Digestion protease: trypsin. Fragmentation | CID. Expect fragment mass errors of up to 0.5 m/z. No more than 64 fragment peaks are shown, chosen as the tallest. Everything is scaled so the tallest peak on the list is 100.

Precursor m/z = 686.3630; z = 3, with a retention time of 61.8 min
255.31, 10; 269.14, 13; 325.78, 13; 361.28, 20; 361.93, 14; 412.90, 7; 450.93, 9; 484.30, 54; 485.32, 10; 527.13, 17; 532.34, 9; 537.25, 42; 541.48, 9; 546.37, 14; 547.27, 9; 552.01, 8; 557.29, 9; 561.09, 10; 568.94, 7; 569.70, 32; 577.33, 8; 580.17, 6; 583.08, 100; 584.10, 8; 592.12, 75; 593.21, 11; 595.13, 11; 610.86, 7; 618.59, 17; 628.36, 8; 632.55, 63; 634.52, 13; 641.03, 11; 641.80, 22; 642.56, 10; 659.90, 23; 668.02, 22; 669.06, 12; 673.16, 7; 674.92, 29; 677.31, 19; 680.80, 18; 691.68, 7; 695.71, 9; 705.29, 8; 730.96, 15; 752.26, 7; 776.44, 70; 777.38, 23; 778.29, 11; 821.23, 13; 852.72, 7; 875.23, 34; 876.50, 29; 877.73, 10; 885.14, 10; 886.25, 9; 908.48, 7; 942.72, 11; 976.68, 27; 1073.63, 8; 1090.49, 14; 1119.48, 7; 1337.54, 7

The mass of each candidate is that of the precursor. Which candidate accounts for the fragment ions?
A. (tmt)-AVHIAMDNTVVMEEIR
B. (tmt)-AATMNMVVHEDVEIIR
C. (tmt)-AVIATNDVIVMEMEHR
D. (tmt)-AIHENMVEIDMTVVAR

Selected: A, (tmt)-AVHIAMDNTVVMEEIR.

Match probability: 0.99
Marked peaks:
583.08	b9-H2O++
592.12	b9++
776.44	y6
632.55	b10-H2O++ or b4-H2O
484.30	b7++
537.25	b3
875.23	y7
876.50	b14-H2O++
976.68	y8
777.38	y6 M+1
659.90	y11-H2O++
641.80	b10++
361.28	b5++
677.31	y5
546.37	y4
1090.49	y9
325.78	b4++
269.14	b3++
821.23	b13++
532.34	b8-H2O++
541.48	b8++
852.72	b6